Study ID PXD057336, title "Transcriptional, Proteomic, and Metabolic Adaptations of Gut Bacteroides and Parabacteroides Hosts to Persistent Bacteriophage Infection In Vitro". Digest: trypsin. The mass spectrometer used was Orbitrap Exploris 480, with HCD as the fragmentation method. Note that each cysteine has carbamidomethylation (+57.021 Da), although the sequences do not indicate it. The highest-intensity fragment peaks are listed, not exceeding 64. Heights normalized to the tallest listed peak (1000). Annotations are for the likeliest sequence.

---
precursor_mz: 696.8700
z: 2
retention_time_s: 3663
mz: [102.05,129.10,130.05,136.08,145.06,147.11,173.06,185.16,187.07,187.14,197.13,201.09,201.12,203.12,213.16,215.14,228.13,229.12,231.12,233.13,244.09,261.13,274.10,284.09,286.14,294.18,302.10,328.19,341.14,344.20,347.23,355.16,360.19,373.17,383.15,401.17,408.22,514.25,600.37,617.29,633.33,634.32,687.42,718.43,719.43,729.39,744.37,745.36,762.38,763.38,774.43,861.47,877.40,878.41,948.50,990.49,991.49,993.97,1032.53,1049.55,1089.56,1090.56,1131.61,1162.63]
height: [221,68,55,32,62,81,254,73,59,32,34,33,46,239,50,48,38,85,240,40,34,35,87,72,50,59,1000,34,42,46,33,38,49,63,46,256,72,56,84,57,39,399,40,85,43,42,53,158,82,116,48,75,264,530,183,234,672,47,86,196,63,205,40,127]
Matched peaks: 129.10 y1-H2O, 147.11 y1, 203.12 a2, 231.12 b2, 344.20 b3, 347.23 y3, 600.37 y6, 774.43 y8, 861.47 y9, 948.50 y10, 1032.53 y11-NH3, 1049.55 y11, 1162.63 y12
Ranking:
1. MVLTSSSSPGVSLK, very high
Modified residues: none; Formula: C59H105N15O21S; Mass error: -5.4 ppm; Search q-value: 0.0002; Residues whose order the peaks leave open: M1-V2, P9-V11, S12-L13
Apparently also in the isolation window: DGEVLDQPENFK/2 at m/z 695.82, with 173.06 b2, 294.18 y2, 302.10 b3, 401.17 b4, 408.22 y3, 514.25 b5, 634.32 y5, 762.38 y6, 877.40 y7, 990.49 y8, 1089.56 y9